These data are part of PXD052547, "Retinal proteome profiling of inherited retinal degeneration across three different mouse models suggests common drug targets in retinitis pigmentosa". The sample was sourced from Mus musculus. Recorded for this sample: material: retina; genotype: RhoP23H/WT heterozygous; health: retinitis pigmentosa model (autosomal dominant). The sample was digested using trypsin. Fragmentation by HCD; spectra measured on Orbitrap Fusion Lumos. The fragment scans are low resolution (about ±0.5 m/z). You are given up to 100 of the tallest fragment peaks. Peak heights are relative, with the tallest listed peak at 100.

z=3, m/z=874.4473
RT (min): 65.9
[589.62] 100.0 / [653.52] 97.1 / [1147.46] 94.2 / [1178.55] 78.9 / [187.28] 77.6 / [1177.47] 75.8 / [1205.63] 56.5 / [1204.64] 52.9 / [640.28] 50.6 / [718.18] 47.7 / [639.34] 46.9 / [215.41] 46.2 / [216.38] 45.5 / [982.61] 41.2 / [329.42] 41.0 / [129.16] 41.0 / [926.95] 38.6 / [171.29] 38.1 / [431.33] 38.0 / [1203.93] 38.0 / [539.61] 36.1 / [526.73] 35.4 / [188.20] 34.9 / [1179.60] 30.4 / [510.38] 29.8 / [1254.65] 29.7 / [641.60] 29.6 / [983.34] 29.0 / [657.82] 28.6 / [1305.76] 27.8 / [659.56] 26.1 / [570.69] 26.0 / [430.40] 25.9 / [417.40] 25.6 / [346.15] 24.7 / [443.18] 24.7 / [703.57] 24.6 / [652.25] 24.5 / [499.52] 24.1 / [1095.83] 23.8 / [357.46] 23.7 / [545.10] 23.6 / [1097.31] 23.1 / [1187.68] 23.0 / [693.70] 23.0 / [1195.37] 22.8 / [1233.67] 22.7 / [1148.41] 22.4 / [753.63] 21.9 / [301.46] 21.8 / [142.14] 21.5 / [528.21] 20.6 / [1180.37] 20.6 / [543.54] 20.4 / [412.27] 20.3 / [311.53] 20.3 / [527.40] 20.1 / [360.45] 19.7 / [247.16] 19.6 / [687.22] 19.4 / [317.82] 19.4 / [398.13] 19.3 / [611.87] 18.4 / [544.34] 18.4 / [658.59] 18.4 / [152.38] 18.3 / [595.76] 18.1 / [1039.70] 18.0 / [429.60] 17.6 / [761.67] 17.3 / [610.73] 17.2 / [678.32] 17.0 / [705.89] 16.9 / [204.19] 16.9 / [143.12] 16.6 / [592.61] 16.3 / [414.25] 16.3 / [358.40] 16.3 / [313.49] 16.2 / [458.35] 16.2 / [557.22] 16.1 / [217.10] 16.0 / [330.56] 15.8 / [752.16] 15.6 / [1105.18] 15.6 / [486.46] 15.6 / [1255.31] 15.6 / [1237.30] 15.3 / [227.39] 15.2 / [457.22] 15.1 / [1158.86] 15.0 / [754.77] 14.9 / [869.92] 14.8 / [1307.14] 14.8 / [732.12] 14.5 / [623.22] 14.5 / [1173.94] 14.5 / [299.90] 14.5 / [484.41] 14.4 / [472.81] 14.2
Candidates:
#1 LTNTNLLFVVAEKPLC[Carbamidomethyl]SQC[Carbamidomethyl]EAGR picked at isotope +1 [80%]
#2 LTNTN[Deamidated]LLFVVAEKPLC[Carbamidomethyl]SQC[Carbamidomethyl]EAGR [5%]
The extra dalton could be deamidation or an isotope peak.
Taxon: Mus musculus; Neutral mass: 2620.320 Da (M+1 peak)
Ions assigned (top candidate): 152.38 y3 2+ +AGR; 592.61 y5 +C[Carbamidomethyl]E; 1177.47 y10; 589.62 y10 2+; 1305.76 y11 +K; 653.52 y11 2+; 718.18 y12 2+ +E; 982.61 y17 2+; 1203.93 y21 2+; 215.41 b2 +LT; 329.42 b3 +N; 430.40 b4 +T; 527.40 b5-NH3; 187.28 a2; 301.46 a3; 753.63 y13 2+ or b7-NH3